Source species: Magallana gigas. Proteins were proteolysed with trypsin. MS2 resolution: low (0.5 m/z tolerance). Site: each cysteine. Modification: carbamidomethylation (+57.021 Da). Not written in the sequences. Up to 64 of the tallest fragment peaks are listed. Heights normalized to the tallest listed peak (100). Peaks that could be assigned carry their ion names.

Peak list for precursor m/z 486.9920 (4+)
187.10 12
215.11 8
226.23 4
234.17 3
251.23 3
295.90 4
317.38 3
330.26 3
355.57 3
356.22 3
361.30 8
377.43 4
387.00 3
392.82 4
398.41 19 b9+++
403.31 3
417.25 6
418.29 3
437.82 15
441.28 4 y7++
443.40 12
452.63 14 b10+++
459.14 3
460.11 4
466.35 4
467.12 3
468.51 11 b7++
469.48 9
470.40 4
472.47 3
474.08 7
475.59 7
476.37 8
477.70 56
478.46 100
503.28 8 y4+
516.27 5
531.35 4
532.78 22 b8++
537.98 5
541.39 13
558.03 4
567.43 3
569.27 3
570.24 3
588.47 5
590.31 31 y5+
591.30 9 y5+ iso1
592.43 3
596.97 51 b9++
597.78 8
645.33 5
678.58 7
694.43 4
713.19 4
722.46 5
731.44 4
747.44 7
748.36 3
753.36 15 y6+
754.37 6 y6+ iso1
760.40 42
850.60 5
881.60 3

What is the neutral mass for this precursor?
It is 1943.939 Da, since (m/z − 1.00728) × 4 gives that value.

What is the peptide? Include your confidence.
KKEEEEYQQYSWAVK
Est. probability: 90%

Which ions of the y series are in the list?
y4, y5, y6 and y7.

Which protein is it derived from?
Formin-binding protein 1-like protein (A0A8W8KZG0), residues 57 to 71.

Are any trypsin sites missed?
The count is 2, after K1 and K2.

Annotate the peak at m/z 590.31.
That's y5+ at m/z 590.31, in other words the last 5 residues (SWAVK), charge 1+.